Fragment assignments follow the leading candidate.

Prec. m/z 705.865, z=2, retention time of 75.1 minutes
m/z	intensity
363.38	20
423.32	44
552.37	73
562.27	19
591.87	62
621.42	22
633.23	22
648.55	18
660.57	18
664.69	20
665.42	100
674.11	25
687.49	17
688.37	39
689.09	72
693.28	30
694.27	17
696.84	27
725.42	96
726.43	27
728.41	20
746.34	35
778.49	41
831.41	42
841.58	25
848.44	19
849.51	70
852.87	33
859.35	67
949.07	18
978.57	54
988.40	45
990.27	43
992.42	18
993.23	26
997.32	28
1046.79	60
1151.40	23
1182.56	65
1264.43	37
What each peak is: y5 (665.42) | y4 (552.37) | y7 (849.51) | b8 (859.35) | y10 (1182.56) | y10^2 (591.87) | y8 (978.57) | b9 (988.40) | y3 (423.32) | y6 (778.49) | b11 (1264.43) | b7 (746.34) | prec-18^2 (696.84) | b8-18 (841.58) | b10 (1151.40) | b6 (633.23) | b7-18 (728.41) | b5 (562.27) | y11^2 (648.55)
Match: DLGM[Oxidation]EALLEYLK
ID confidence: firm
Modified residues: oxidation on M4
Elemental formula: C63H103N13O21S
Explained intensity: 55%
Bonds covered: 10 of 11
Stretches of unproven order: G3-M4

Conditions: Species: Magallana gigas. Sample details: material: gill mitochondria. Digestion protease: trypsin. Fragmentation | CID. Fragments were measured at unit resolution, so match them within 0.5 m/z.